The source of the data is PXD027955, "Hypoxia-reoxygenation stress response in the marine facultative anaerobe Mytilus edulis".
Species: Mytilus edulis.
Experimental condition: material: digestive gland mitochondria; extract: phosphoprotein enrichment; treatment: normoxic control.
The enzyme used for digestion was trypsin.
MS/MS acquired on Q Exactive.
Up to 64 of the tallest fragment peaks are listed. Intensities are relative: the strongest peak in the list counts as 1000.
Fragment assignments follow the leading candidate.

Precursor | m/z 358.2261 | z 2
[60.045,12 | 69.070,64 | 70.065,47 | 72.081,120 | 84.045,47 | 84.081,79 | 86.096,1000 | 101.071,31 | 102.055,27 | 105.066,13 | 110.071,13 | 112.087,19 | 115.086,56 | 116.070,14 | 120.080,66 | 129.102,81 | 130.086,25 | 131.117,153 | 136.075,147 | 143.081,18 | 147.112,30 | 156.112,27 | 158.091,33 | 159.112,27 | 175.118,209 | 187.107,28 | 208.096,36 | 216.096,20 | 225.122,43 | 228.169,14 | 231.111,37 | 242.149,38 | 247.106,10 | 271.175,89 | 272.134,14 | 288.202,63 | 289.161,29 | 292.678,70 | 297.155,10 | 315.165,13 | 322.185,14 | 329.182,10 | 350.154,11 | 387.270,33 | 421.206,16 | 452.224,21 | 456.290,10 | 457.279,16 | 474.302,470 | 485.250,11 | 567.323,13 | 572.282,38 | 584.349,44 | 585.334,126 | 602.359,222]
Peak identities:
| m/z | ion |
|---|---|
| 175.118 | y(1) |
| 288.202 | y(2) |
| 387.270 | y(3) |
| 474.302 | y(4) |
| 242.149 | b(3) |
| 329.182 | b(4) |
| 158.091 | y(1)-NH3 |
| 271.175 | y(2)-NH3 |
| 456.290 | y(4)-H2O |
| 457.279 | y(4)-NH3 |
| 101.071 | a(2) |
| 159.112 | internal SV-CO |
| 187.107 | internal SV |
| 60.045 | imm(S) |
| 72.081 | imm(V) |
| 86.096 | imm(L/I) |
| 112.087 | imm(R-NH3) |
Proposed peptides:
  AGISVIR: moderate
Precursor neutral mass: 714.438 Da